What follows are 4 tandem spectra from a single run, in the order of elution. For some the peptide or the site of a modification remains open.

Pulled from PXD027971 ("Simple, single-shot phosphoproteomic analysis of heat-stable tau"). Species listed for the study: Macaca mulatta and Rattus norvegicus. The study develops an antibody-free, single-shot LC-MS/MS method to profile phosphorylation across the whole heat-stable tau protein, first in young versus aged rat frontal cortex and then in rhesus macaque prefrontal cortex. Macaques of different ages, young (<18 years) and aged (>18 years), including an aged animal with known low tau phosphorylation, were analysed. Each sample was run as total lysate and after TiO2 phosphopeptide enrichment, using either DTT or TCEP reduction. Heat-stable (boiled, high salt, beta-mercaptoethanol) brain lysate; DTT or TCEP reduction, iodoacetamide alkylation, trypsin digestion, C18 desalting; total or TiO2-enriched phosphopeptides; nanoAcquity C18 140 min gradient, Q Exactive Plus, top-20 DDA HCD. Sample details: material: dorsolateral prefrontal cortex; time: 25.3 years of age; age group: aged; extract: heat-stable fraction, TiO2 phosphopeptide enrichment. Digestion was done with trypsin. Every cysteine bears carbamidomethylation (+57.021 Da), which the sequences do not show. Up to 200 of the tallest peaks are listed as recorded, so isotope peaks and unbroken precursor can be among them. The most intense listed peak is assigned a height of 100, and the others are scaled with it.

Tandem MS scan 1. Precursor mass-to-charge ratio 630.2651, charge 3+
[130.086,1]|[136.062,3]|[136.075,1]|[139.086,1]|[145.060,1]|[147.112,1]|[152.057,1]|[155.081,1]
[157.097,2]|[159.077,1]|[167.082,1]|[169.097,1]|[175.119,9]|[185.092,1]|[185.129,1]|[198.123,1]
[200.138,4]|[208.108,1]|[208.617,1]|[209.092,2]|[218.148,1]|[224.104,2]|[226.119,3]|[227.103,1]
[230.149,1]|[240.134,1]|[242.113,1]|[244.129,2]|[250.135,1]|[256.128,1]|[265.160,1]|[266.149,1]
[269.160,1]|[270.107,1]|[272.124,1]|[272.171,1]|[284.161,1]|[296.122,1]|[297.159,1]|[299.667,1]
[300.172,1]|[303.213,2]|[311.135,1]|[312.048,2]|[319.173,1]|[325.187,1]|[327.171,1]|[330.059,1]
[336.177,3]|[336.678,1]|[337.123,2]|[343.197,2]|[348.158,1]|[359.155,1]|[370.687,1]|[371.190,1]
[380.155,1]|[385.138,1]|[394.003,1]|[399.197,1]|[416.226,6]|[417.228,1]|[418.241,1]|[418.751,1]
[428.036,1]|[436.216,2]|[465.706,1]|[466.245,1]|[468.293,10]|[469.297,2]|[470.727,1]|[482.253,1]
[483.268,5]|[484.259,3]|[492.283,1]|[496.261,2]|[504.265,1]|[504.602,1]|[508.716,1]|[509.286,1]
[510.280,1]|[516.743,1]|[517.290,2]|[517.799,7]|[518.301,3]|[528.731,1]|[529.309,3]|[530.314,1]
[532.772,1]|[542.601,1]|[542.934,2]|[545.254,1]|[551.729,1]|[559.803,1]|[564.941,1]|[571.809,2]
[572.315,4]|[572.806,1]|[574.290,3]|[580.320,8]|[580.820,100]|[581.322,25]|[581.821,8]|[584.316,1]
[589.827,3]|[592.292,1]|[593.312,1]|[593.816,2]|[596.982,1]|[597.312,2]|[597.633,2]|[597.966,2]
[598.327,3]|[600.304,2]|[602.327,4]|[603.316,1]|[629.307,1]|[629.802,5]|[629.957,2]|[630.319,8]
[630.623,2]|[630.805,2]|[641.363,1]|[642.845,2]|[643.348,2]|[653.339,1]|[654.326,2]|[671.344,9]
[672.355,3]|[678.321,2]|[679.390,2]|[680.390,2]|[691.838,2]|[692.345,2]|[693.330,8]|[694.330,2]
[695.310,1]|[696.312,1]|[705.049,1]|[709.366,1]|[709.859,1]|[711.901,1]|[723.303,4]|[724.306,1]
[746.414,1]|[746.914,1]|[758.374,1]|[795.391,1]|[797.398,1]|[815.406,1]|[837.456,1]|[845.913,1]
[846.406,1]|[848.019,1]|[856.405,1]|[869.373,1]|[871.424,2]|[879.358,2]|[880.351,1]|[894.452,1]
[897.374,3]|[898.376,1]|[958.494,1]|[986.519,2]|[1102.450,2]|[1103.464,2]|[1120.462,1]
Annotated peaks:
y1: 175.119
y3: 319.173
y4: 416.226
y4++: 208.617
y6: 574.290
y7: 671.344
y7++: 336.177
b2: 145.060
b7: 723.303
b9: 897.374
y4-NH3: 399.197
y5-H2O++: 250.135
y7-H2O: 653.339
y7-NH3: 654.326
y7-H2O++: 327.171
y8-H3PO4++: 370.687
y9-H3PO4: 797.398
y10-H3PO4: 894.452
b9-H2O: 879.358
b9-NH3: 880.351
b12-H3PO4: 1120.462
a7: 695.310
a9: 869.373
Y immonium: 136.075
y7++ isotope: 336.678
y8-H3PO4++ isotope: 371.190
y4 isotope: 417.228
b7 isotope: 724.306
b9 isotope: 898.376
Sequences that fit: {"SGDRSGYSSPGS[Phospho]PGTPGSR": "fairly confident, 85%"}

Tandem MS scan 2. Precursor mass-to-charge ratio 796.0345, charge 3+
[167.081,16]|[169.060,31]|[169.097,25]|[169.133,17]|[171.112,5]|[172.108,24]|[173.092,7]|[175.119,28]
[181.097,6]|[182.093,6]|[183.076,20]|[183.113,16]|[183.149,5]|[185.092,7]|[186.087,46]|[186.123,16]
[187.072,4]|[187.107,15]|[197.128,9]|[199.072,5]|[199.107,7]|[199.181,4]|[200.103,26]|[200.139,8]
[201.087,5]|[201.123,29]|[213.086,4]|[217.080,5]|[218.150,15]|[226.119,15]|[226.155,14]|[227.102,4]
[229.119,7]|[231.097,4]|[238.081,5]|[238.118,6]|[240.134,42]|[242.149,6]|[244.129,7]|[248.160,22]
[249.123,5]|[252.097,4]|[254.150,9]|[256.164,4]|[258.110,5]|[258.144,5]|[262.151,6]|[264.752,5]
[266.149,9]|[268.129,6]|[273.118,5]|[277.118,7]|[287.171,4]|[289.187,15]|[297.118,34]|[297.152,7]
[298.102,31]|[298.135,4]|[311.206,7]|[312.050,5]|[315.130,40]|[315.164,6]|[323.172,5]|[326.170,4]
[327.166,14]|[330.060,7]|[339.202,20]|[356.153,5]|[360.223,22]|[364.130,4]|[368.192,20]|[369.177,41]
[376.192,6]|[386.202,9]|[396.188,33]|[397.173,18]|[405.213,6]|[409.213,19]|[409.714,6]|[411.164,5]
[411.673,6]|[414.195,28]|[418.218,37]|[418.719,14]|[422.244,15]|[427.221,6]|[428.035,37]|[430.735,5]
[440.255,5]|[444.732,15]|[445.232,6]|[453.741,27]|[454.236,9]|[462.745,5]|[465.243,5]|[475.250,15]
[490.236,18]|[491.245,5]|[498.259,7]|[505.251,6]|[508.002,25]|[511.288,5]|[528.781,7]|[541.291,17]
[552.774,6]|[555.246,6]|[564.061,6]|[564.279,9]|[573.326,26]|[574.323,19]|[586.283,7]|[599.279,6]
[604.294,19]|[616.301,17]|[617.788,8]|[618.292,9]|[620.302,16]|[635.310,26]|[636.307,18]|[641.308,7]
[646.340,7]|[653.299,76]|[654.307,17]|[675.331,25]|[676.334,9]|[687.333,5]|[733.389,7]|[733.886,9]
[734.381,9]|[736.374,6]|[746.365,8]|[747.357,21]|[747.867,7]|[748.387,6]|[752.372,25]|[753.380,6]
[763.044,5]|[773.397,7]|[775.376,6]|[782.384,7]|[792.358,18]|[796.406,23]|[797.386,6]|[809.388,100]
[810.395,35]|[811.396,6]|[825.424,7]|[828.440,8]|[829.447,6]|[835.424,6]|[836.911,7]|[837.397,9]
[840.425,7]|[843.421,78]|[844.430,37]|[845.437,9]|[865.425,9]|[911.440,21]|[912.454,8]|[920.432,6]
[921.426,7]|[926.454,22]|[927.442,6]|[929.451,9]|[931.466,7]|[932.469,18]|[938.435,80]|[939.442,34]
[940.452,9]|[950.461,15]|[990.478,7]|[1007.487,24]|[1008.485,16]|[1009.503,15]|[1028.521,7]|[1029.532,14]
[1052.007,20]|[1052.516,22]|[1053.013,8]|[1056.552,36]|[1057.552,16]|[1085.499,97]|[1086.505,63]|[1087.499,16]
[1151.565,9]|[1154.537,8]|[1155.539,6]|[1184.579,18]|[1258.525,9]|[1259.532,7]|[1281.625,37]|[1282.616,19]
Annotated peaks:
y1: 175.119
y2: 262.151
y3: 376.192
y4: 490.236
y5: 653.299
y6: 752.372
y7: 809.388
y8: 938.435
y9: 1085.499
y11: 1281.625
y11++: 641.308
b2: 186.087
b3: 273.118
b7: 616.301
y7-NH3: 792.358
y15-H3PO4++: 836.911
y16-H3PO4++: 865.425
y20-H3PO4++: 1052.007
b2-NH3: 169.060
b4-H2O: 356.153
b7-NH3: 599.279
b11-H3PO4: 1007.487
b12-H3PO4++: 552.774
internal TGK: 287.171
internal PPQ: 323.172
y5 isotope: 654.307
y6 isotope: 753.380
y7 isotope: 810.395
y7 2nd isotope: 811.396
y8 isotope: 939.442
y8 2nd isotope: 940.452
b11-H3PO4 isotope: 1008.485
y20-H3PO4++ isotope: 1052.516
y20-H3PO4++ 2nd isotope: 1053.013
y9 isotope: 1086.505
Sequences that fit: {"GQSTGKGPPQS[Phospho]PVFEGVYNNSR": "confident, 98%"}

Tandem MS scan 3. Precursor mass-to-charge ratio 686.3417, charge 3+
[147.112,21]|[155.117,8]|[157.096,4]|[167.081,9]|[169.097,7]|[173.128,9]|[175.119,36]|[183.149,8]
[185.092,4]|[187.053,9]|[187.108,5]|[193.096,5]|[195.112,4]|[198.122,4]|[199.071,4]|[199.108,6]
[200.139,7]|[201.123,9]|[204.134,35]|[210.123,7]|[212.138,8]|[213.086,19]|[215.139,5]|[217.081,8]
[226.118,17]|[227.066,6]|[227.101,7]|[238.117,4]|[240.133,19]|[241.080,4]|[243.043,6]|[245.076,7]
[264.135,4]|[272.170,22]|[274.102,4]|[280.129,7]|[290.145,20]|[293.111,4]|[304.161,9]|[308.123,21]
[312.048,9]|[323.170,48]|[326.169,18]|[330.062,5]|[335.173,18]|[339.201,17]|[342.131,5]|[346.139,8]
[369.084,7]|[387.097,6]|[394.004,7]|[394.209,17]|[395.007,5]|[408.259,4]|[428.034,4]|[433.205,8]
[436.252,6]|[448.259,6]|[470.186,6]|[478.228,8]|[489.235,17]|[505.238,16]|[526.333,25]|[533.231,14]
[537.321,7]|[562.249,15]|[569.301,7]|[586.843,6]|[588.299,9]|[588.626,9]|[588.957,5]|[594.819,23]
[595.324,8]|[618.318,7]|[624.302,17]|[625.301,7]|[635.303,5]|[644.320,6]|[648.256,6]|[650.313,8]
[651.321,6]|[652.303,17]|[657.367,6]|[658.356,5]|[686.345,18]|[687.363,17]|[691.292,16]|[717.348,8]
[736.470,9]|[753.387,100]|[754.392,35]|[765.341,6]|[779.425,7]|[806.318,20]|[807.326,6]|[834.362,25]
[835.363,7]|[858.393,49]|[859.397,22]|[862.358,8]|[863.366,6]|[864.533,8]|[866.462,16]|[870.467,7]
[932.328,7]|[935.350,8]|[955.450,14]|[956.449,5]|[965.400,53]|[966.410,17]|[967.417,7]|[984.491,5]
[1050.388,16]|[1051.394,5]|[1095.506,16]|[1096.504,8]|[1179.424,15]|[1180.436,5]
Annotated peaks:
y1: 175.119
y2: 290.145
y4: 533.231
y5: 648.256
y7: 858.393
y8: 955.450
y8++: 478.228
b5: 526.333
b7: 736.470
b8: 864.533
y10-H3PO4: 1095.506
y13-H3PO4++: 717.348
b3-NH3: 339.201
y7 isotope: 859.397
y8 isotope: 956.449
y10-H3PO4 isotope: 1096.504
Sequences that fit: {"KVQVAPLQAS[Phospho]PPLDQDDR": "confident, 99%"}

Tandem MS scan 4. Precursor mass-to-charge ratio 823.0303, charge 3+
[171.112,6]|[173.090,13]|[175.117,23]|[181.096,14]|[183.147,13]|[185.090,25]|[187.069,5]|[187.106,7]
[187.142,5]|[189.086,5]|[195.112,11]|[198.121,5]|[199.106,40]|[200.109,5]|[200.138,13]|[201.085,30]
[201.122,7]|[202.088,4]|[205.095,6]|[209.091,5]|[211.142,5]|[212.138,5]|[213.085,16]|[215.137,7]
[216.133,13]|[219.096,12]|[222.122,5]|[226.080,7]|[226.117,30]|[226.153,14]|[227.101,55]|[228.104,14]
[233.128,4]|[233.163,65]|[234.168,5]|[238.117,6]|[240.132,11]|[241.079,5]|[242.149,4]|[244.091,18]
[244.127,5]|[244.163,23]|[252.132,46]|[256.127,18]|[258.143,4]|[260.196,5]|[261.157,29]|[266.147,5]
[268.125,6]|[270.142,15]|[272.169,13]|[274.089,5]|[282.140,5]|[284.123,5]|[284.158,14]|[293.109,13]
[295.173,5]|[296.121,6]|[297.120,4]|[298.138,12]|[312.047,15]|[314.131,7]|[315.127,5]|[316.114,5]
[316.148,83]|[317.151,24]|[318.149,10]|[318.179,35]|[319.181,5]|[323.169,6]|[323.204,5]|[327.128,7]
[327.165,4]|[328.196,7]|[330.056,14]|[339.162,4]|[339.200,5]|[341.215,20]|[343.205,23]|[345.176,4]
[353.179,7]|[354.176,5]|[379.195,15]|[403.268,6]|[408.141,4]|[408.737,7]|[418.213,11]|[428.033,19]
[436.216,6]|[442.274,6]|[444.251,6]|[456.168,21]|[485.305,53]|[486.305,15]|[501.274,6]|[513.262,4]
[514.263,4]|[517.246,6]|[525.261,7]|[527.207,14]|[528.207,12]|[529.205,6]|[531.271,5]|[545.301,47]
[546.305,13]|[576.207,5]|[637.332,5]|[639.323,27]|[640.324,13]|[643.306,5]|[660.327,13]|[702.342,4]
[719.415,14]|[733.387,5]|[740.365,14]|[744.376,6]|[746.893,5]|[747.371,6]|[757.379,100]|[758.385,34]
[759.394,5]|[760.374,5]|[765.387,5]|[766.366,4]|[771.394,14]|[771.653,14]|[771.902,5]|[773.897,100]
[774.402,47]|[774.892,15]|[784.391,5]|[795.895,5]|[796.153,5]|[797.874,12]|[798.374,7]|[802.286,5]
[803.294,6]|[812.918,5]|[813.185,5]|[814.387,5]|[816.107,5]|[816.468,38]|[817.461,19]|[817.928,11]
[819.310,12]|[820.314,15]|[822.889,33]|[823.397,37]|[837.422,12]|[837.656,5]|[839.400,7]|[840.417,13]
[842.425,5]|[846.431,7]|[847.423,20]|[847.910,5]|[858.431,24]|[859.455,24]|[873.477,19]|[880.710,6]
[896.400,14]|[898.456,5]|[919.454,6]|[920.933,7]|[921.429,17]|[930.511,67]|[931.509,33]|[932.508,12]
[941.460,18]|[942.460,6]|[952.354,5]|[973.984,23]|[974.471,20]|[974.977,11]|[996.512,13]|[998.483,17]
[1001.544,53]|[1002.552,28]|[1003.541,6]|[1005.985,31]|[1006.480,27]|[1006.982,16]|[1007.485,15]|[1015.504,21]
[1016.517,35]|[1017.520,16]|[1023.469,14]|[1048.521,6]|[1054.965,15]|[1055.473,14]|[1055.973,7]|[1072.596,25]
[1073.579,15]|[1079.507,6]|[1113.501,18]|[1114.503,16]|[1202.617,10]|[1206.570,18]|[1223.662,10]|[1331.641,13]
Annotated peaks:
y1: 175.117
y3: 343.205
y4: 444.251
y5: 545.301
y6: 660.327
y7: 757.379
y7++: 379.195
b2: 261.157
b3: 318.179
y6-NH3: 643.306
y8-H3PO4: 840.417
y9-H3PO4: 941.460
y10-H3PO4: 998.483
y16-H3PO4++: 896.400
y19-H3PO4++: 1054.965
a2: 233.163
internal TPA-H2O: 252.132
internal TPA: 270.142
internal PDT-H2O: 296.121
internal PDT: 314.131
a2 isotope: 234.168
b3 isotope: 319.181
y5 isotope: 546.305
y7 isotope: 758.385
y7 2nd isotope: 759.394
y9-H3PO4 isotope: 942.460
y19-H3PO4++ isotope: 1055.473
y19-H3PO4++ 2nd isotope: 1055.973
Sequences that fit: {"IFGLM[Oxidation]VDRQS[Phospho]QGTT[Phospho]PDTTPAR": "tentative, 55%", "IFGLM[Oxidation]VDRQS[Phospho]QGT[Phospho]TPDTTPAR": "tentative, 40%"}
The peaks do not settle the modification site.